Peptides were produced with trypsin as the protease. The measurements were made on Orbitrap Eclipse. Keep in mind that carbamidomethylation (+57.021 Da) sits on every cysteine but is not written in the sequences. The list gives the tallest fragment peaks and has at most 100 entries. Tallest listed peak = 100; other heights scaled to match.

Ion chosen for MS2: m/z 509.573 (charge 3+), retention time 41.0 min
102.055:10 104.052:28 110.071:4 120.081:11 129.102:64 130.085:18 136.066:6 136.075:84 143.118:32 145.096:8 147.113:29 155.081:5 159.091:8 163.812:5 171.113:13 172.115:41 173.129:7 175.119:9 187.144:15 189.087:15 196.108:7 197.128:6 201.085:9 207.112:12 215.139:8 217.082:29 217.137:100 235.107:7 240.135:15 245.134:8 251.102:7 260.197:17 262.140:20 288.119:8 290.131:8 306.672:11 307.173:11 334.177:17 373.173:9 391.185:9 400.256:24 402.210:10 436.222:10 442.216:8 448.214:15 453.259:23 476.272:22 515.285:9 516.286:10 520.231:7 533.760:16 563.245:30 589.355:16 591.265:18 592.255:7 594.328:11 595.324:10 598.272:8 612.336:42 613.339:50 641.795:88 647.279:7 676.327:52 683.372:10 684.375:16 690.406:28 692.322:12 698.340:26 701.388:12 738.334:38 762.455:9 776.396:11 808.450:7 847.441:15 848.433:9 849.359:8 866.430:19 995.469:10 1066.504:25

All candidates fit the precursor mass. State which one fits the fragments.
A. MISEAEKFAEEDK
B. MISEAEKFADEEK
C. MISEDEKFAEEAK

MISEAEKFAEEDK, choice A.

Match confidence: almost certain, 99%
Ions assigned:
ion	m/z
a2	217.137
y11^2	641.795
y1-H2O	129.102
y6	738.334
y1	147.113
imm. M	104.052
y12^2	698.340
y9	1066.504
y2	262.140
y7	866.430
y5	591.265
y1-NH3	130.085
y9^2	533.760
imm. F	120.081
imm. E	102.055
y8	995.469
y3	391.185
y3-H2O	373.173
b2	245.134
int. SEA	288.119
y10^2	598.272
y4	520.231